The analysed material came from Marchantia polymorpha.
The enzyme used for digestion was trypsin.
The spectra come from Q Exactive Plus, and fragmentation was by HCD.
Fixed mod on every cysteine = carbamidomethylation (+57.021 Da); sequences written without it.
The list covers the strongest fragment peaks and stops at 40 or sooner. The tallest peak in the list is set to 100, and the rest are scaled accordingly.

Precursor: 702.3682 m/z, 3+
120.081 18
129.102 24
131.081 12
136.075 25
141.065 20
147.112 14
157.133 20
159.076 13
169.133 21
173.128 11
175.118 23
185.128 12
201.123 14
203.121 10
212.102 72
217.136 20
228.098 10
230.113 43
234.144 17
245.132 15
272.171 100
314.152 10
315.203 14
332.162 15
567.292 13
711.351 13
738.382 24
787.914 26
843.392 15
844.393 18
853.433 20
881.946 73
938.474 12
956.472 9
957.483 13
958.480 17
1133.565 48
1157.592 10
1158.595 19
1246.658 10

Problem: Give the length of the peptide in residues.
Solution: The peptide has 20 residues.

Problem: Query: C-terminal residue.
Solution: K, lysine.

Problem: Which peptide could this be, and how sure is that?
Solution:
  GTALGMVTQLPEKDETSISK [0.99]

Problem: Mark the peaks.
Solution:
mz,ion
881.946,y(16)^2
212.102,b(3)-18
1133.565,y(10)
230.113,b(3)
787.914,y(14)^2
738.382,y(13)^2
129.102,y(1)-18
157.133,int(AL-28)
141.065,b(2)-18
853.433,y(15)^2
234.144,y(2)
332.162,int(MVT)
201.123,int(VT)
147.112,y(1)
567.292,y(10)^2
159.076,b(2)
131.081,a(2)
185.128,int(AL)
173.128,int(VT-28)
1246.658,y(11)
314.152,int(MVT-18)